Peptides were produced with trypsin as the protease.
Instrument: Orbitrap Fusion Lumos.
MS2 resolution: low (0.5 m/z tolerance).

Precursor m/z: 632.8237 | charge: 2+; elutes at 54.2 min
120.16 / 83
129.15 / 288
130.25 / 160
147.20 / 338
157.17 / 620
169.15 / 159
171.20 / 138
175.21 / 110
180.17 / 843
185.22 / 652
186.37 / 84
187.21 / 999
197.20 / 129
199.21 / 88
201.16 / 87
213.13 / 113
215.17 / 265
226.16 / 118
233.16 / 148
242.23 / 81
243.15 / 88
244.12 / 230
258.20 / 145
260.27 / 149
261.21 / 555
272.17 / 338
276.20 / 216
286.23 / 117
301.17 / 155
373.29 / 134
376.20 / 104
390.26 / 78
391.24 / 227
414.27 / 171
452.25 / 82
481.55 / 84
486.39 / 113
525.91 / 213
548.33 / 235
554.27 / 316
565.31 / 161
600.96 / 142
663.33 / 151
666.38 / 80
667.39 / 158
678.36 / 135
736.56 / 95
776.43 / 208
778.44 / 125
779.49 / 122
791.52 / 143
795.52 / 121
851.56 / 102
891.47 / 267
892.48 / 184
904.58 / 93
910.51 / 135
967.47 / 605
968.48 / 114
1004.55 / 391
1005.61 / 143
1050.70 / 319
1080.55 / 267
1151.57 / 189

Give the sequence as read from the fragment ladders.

The neutral mass of the precursor (m/z 632.8237, 2+) is 1263.633 Da.

Here is the y series, read from the C-terminus and starting from water plus a proton (19.018):
y1 147.20: +128.18 = K/Q
y2 276.20: +129.00 = E
y3 391.24: +115.04 = D
y4 554.27: +163.03 = Y
y5 667.39: +113.12 = L/I
y6 795.52: +128.13 = K/Q
y7 910.51: +114.99 = D
y8 967.47: +56.96 = G
y9 1080.55: +113.08 = L/I
y10 1151.57: +71.02 = A
What remains between the final y ion and the whole peptide (MH+)? 113.07 = L/I

The peptide matched here is LALGDQLYDEK; its mass is calculated as 1263.635 Da. The mass differences alone cannot distinguish L from I or K from Q.

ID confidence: 99%
Labelled peaks: 129.15 (y1-H2O) | 147.20 (y1) | 157.17 (a2) | 185.22 (b2) | 258.20 (y2-H2O) | 276.20 (y2) | 391.24 (y3) | 452.25 (b5-H2O) | 554.27 (y4) | 667.39 (y5) | 778.44 (y6-NH3) | 795.52 (y6) | 910.51 (y7) | 967.47 (y8) | 968.48 (y8 iso1) | 1080.55 (y9) | 1151.57 (y10)